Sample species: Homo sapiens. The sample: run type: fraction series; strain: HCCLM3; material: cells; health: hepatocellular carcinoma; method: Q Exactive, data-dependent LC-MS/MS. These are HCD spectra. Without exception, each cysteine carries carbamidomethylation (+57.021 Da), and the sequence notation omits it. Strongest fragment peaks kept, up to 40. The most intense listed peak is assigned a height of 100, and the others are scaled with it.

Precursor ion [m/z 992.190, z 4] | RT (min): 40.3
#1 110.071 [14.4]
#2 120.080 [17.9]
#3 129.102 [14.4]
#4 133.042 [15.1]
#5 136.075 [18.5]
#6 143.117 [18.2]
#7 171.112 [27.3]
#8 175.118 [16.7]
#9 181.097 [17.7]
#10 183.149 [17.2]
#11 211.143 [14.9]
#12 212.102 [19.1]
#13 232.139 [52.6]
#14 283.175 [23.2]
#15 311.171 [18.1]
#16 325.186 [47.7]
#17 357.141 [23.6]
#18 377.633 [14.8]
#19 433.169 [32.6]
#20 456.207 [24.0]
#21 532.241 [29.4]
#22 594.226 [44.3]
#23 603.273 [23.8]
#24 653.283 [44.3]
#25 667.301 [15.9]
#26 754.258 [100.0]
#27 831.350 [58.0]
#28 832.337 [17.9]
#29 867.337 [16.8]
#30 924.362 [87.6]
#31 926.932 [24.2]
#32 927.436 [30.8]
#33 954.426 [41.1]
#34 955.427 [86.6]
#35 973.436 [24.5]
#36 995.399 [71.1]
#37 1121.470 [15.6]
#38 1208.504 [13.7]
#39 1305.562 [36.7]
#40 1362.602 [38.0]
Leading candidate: GLAPLHWADDDGNPTEQYPLNPN[Deamidated]GSPGGVAGICSCDGR
Posterior probability: 90%
Lower-ranked matches: none found
Modifications: deamidation on N23
Chemical formula: C167H249N49O60S2
Calculated mass: 3964.7381 Da
Intensity explained: 67%
Cleavages seen: 12 of 37
Protein match: Phosphoribosylformylglycinamidine synthase (PFAS, O15067)
Protein positions: 1253-1290
Residues whose order the peaks leave open: G1-L2, A3-N13, P14-N21, P22-S25, G27-V29, S34-D36
Peak assignments: y1+ 175.118, y2+ 232.139, y5+ 594.226, y6+ 754.258, y6++ 377.633, y7+ 867.337, y8+ 924.362, y9+ 995.399, y12+ 1208.504, y13+ 1305.562, y13++ 653.283, y17++ 831.350, b2+ 171.112, b13+ 1362.602, a2+ 143.117, internal PL-CO 183.149, internal PL 211.143, internal NP 212.102, internal PGGV 311.171, internal PLN 325.186, internal PN[Deamidated]GS 357.141, internal PTEQ 456.207, imm. H 110.071, imm. C(cam) 133.042, imm. Y 136.075